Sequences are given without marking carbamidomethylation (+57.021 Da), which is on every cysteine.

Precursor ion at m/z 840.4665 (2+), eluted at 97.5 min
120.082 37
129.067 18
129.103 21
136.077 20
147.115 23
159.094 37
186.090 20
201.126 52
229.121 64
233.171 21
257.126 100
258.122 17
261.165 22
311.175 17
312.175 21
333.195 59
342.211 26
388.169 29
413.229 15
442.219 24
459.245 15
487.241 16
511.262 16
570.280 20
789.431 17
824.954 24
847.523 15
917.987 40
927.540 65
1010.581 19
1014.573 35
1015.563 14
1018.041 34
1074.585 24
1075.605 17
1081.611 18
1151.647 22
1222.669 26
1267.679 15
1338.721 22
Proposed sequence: DIIADAAYSIFQKPK
Match probability: 0.90
Intensity explained: 28%
Backbone bonds with an ion: 6 of 14
Species: Homo sapiens
Precursor neutral mass: 1678.918 Da
Specificity: one end was not made by the enzyme
Residues whose order the peaks leave open: D1-I2, D5-A6, Y8-P14
Fragment ions: immonium F (120.082), y1-18 (129.103), immonium Y (136.077), y1 (147.115), a2 (201.126), b2 (229.121), YSIF internal (511.262), y8 (1010.581), y9 (1081.611), y11 (1267.679), y12 (1338.721)

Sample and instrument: The analysed material came from Homo sapiens. Sample conditions: strain: HK-2; material: cells; treatment: sodium oxalate. Protein cleavage by trypsin. MS instrument: Q Exactive | fragmentation: HCD.